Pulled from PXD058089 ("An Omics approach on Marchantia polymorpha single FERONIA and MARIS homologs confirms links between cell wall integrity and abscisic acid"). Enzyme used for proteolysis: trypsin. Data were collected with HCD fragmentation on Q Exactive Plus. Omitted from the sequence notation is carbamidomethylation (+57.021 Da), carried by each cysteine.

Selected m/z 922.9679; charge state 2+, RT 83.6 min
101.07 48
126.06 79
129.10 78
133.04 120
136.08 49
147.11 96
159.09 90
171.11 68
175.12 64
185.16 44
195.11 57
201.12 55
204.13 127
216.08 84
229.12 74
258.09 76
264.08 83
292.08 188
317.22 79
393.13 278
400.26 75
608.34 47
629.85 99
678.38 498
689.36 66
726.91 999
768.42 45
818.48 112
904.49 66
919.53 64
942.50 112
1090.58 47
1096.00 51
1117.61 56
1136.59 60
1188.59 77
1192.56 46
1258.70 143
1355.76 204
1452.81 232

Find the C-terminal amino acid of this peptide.
Lysine (K).

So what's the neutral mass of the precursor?
1843.921 Da, the result of (m/z minus 1.00728) times 2.

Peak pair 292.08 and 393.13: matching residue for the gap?
Here the gap is 101.05, a match for threonine (T) with its residue mass of 101.05.

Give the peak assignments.
  101.07 Imm-Q
  129.10 y1-18
  133.04 a1
  136.08 Imm-Y
  147.11 y1
  171.11 internal-IG
  195.11 internal-PP
  204.13 y2
  264.08 a2
  292.08 b2
  317.22 y3
  393.13 b3
  608.34 y5
  629.85 y11^2+
  678.38 y12^2+
  726.91 y13^2+
  768.42 y14-18^2+
  818.48 y7
  919.53 y8
  1258.70 y11
  1355.76 y12
  1452.81 y13

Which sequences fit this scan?
CMTPPPLETPIYQIGK, near certain, 99%

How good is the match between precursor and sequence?
The theoretical m/z is 922.9679, which gives an error of 0.0 ppm.

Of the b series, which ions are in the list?
b2 and b3.

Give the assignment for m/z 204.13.
m/z 204.13 corresponds to y2, i.e. the last 2 residues (GK), charge 1+.